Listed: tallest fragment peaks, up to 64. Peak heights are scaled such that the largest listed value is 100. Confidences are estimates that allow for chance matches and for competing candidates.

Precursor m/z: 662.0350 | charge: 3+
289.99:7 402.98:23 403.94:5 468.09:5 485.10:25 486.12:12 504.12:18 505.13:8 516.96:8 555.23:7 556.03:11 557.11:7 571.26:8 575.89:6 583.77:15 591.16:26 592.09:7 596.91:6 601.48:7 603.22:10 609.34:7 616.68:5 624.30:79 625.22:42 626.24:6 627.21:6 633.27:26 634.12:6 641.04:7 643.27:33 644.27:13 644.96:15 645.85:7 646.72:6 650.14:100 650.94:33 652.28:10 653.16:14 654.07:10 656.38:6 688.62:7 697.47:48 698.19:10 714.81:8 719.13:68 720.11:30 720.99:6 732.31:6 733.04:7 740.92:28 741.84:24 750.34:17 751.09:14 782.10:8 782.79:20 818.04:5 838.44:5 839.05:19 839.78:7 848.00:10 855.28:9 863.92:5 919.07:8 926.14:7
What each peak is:
* 289.99 = y2 +DR
* 402.98 = y3 +I
* 504.12 = y4 +T
* 591.16 = y5 +S
* 719.13 = y7 +GA
* 516.96 = y10 2+ +LTV
* 714.81 = y13 2+ +PWI
* 750.34 = y14 2+ +A
* 863.92 = y16 2+ +NI
* 485.10 = b5
* 556.03 = b6 +A
* 653.16 = b7 +P
* 583.77 = b11 2+
* 633.27 = b12 2+ +V
* 697.47 = b14 2+ +GA
* 740.92 = b15 2+ +S
* 848.00 = b17 2+ +TI
* 624.30 = b12-H2O 2+
* 403.94 = y3 13C
* 505.13 = y4 13C
* 592.09 = y5 13C
* 720.11 = y7 13C
Potential peptides:
1. SAVNIAPWILTVGASTIDR, probability 99%
Modified residues: none | Explained intensity: 47% | Bond coverage: 11 of 18 | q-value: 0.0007 | Cleavage: one end was not made by the enzyme | Residues the ladder does not order: S1-V3, N4-I5, W8-I9, L10-T11, G13-A14, D18-R19

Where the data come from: enzyme=trypsin. Frag. method: CID. Fragment tolerance: 0.5 m/z.